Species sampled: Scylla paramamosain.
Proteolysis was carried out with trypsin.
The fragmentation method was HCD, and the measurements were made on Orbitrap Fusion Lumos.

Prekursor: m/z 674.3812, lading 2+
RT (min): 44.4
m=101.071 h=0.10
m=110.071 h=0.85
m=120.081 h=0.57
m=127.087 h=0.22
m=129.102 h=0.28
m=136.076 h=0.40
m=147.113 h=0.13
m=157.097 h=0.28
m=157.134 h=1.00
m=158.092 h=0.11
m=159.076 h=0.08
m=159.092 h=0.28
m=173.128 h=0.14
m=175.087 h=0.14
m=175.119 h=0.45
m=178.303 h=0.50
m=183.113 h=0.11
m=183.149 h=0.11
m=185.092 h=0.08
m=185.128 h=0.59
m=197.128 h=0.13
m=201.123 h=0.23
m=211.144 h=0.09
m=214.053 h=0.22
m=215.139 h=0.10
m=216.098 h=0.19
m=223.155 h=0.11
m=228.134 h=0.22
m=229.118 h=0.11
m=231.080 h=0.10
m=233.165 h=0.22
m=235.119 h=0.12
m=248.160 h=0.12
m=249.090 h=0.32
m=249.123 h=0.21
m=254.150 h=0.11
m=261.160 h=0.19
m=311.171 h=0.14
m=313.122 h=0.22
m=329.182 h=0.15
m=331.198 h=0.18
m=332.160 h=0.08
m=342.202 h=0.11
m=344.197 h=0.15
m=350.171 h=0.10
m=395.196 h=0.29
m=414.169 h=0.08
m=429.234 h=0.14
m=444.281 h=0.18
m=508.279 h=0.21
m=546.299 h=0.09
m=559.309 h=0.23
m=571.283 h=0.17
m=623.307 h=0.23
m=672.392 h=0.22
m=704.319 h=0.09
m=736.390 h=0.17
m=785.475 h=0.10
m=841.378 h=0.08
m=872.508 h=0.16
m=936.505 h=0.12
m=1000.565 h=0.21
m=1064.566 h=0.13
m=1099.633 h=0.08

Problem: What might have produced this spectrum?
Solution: AIVGASLIDIM(ox)TK (0.99)

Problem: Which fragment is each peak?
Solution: 129.102 = y1-18 | 147.113 = y1 | 157.134 = a2 | 185.128 = b2 | 216.098 = internal GAS | 228.134 = internal VGA | 248.160 = y2 | 329.182 = internal GASL | 331.198 = y3-64 | 342.202 = internal LID | 395.196 = y3 | 429.234 = internal SLID | 444.281 = y4-64 | 508.279 = y4 | 559.309 = y5-64 | 623.307 = y5 | 672.392 = y6-64 | 736.390 = y6 | 785.475 = y7-64 | 872.508 = y8-64 | 936.505 = y8 | 1000.565 = y10-64 | 1064.566 = y10 | 1099.633 = y11-64